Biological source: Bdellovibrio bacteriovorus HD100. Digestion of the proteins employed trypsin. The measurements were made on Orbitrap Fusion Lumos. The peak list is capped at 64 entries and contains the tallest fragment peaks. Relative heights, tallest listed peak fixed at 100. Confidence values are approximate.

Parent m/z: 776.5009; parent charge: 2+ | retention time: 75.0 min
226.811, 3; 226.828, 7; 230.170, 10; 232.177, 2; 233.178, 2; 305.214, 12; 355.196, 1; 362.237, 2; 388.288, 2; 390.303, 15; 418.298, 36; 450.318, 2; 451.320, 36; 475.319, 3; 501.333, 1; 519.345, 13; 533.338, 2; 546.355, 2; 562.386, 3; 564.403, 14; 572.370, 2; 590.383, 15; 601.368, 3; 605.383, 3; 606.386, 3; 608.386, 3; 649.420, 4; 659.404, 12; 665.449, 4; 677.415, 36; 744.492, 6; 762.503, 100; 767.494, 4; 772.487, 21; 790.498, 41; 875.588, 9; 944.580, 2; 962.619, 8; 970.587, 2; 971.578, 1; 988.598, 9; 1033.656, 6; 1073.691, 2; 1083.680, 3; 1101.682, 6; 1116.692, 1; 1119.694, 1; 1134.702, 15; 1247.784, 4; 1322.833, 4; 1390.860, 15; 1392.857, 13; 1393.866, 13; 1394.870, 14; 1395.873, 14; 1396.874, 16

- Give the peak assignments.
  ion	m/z
y4	762.503
b5	790.498
b4	677.415
y1	451.320
b1	418.298
b5-H2O	772.487
b3	590.383
y8	1134.702
a1	390.303
y2	564.403
b2	519.345
whole tag	305.214
b4-H2O	659.404
y5	875.588
b7	988.598
y6	962.619
y4-H2O	744.492
b8	1101.682
y7	1033.656
parent-H2O 2+	767.494
a4	649.420
y3	665.449
b8-H2O	1083.680
a3	562.386
b7-H2O	970.587
a8	1073.691
b3-H2O	572.370
y8-H2O	1116.692
b2-H2O	501.333

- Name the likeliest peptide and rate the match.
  {"[TMTpro]-ITASLPTIK[TMTpro]": 0.99}

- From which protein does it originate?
  Phosphoglycerate kinase (pgk, P62410), residues 42 to 50.

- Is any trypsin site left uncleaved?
  Missed sites: 0.

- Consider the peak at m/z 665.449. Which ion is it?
  mz=665.449; ion=y3; description=the last 3 residues (TIK), charge 1+

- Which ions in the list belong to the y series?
  y1, y2, y3, y4, y5, y6, y7 and y8.